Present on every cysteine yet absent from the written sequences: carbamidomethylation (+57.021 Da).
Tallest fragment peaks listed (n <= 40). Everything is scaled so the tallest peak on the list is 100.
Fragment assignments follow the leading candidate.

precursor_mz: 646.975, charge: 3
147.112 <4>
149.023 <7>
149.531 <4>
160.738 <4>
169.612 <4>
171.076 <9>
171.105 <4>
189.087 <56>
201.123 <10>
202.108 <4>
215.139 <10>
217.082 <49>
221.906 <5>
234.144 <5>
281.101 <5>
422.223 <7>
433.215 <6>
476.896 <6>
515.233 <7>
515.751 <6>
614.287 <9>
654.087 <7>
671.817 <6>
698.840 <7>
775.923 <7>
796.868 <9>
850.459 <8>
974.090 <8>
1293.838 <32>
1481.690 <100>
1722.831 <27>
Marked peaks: y1 +K at 147.11 | y2 +S at 234.14 | y4 +TS at 422.22 | y13 at 1481.69 | y15 +LQ at 1722.83 | b2 +SE at 217.08 | y14-NH3++ at 796.87 | a2 at 189.09 | int TV at 201.12
Ranking:
* SELQSFLEHMTVDTSSK (90%)
Chemical formula: C82H131N21O31S | Monoisotopic mass: 1937.9041 Da | Bonds covered: 5 of 16 | From protein: Gem (Nuclear organelle) associated protein 4 (Gemin4, Q6P6L6) | Location: 139-155 | Organism: Mus musculus | Neutral mass: 1937.903 Da | Residues the ladder does not order: S1-E2, L3-Q4, S5-D13, T14-S15

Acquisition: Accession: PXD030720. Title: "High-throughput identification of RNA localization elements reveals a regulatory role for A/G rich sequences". The sample was prepared from Mus musculus. The sample: material: RNA pull-down eluate from differentiated neuronal cell lysate; extract: desthiobiotinylated RNA affinity purification. Digestion: trypsin. Mass spectrometer used: Q Exactive HF. The peak lists were processed by MaxQuant, which moves fragments of known charge to their 1+ m/z.